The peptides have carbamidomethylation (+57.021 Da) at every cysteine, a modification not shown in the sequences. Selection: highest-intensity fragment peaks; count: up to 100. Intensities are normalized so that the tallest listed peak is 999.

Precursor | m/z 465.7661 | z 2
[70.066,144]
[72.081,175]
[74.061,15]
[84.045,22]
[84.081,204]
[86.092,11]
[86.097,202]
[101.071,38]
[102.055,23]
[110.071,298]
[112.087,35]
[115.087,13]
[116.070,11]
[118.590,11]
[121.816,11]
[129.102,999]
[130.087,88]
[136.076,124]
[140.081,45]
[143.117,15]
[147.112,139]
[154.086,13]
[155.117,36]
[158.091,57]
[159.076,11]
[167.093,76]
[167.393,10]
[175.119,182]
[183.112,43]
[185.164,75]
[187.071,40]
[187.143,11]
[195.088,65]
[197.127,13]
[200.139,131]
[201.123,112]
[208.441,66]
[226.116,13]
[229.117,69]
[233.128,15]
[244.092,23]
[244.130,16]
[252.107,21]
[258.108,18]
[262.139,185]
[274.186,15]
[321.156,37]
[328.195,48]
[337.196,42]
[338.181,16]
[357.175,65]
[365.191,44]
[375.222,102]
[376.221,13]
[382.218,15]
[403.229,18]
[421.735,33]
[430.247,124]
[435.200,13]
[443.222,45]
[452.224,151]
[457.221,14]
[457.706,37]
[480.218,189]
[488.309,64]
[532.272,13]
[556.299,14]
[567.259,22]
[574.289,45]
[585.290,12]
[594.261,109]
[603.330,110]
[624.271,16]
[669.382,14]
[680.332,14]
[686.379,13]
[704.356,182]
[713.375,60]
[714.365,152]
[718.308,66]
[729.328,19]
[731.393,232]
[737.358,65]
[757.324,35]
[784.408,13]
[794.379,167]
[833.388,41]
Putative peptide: AKQDILDK
Posterior probability: 99%
Other possibilities: none
Modified residues: none
Mass error: -0.6 ppm
Bonds covered: 7 of 7
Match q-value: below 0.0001
Protein match: Alpha-ketoglutarate decarboxylase (kgd, A0A9R0P5B5)
Protein positions: 641-648
Taxon: Amycolatopsis mediterranei
Neutral mass: 929.518 Da
Stretches of unproven order: none
Peak annotations:
84.05: Q-NH3 immonium
84.08: K-NH3 immonium
86.10: L/I immonium
101.07: Q immonium
129.10: y1-H2O
130.09: y1-NH3
147.11: y1
183.11: b2-NH3
200.14: b2
244.13: y2-H2O
262.14: y2
328.20: b3
357.18: int(QDI)
375.22: y3
421.74: y7-NH3²⁺
430.25: y7²⁺
443.22: b4
488.31: y4
556.30: b5
603.33: y5
669.38: b6
713.38: y6-H2O
714.37: y6-NH3
731.39: y6
784.41: b7

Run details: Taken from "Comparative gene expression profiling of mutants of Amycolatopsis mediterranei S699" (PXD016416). Organism: Amycolatopsis mediterranei S699. Recorded for this sample: material: cells. Digestion protease: trypsin. What were the spectra measured on? Q Exactive.